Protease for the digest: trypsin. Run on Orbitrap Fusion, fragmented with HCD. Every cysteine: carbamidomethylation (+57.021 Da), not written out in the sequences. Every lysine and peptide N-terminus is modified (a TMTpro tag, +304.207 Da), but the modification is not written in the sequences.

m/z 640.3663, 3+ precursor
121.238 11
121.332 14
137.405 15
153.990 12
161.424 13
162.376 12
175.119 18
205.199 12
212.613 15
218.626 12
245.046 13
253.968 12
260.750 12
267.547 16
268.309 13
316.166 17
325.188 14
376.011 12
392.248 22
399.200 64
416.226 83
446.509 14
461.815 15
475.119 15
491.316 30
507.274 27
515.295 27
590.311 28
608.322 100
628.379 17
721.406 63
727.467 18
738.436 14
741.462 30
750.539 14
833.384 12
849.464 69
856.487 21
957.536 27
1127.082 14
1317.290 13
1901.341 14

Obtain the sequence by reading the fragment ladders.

For the precursor at m/z 640.3663 in charge state 3+, the neutral mass is 1918.077 Da.

y series, read from the C-terminus, beginning at water plus a proton (19.018):
y1 175.119: +156.101 = R
y(n) 416.226: +241.107 = a gap of unknown composition
y(n) 515.295: +99.069 = V
y(n) 628.379: +113.084 = L/I
y(n) 741.462: +113.083 = L/I
y(n) 856.487: +115.025 = D
y(n) 957.536: +101.049 = T
Last y -> MH+ (whole peptide): 961.55 = a gap of unknown composition

From the N-terminus, the b series, with one proton (1.007) as its origin:
b1 392.248: +391.241 = S with the terminal +304.21
b2 507.274: +115.026 = D
b3 608.322: +101.048 = T
b4 721.406: +113.084 = L/I
b5 849.464: +128.058 = Q

Joining the ladders at b 849.464 and y 957.536: 113.09 = L/I

Combined: SDTLQLTDLLV<gap 241.107>R. These steps give only the mass of each gap. Any L could be I.

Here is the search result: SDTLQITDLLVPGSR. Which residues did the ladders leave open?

The gap of 241.107 is PGS, calculated 241.106.
The peptide's calculated mass is 1918.070 Da.

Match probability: 99%
Peaks accounted for:
y1 175.12
b1 392.25
y4-NH3 399.20
y4 416.23
b2 507.27
y5 515.30
b3-H2O 590.31
b3 608.32
y6 628.38
b4 721.41
y7 741.46
b5 849.46
y8 856.49
y9 957.54